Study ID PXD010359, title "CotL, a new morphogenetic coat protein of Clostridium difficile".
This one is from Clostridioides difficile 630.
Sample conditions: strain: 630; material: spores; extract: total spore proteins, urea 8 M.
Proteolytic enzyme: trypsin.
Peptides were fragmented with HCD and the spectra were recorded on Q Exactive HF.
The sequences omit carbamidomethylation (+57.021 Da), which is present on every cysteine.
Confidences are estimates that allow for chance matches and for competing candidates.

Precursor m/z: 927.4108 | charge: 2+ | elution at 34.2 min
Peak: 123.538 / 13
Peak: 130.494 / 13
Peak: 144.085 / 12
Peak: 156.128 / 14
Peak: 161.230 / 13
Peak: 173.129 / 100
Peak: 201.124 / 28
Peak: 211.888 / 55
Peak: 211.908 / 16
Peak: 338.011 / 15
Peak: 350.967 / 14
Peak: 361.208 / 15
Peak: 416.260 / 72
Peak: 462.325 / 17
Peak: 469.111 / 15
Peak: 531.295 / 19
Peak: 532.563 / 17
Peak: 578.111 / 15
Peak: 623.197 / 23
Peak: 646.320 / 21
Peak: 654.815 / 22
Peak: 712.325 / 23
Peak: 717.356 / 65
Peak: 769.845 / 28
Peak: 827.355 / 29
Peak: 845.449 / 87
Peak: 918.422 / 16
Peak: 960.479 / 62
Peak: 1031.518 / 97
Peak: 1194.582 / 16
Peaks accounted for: 416.26 (y3), 531.30 (y4), 646.32 (y5), 717.36 (y6), 845.45 (y7), 960.48 (y8), 1031.52 (y9), 1194.58 (y10), 654.82 (y11++), 712.33 (y12++), 769.85 (y13++), 827.36 (y14++), 201.12 (b2), 173.13 (a2), 918.42 (precursor-H2O++)
Putative peptide: SIDDDNYADKADDIQR
Certainty: confident
Modifications: none | Chemical formula: C75H116N22O33 | Calculated monoisotopic mass: 1852.8075 Da | Error: -0.3 ppm | From protein: Uncharacterized protein (CD630_05900, Q189D3) | Observed mass: 1852.807 Da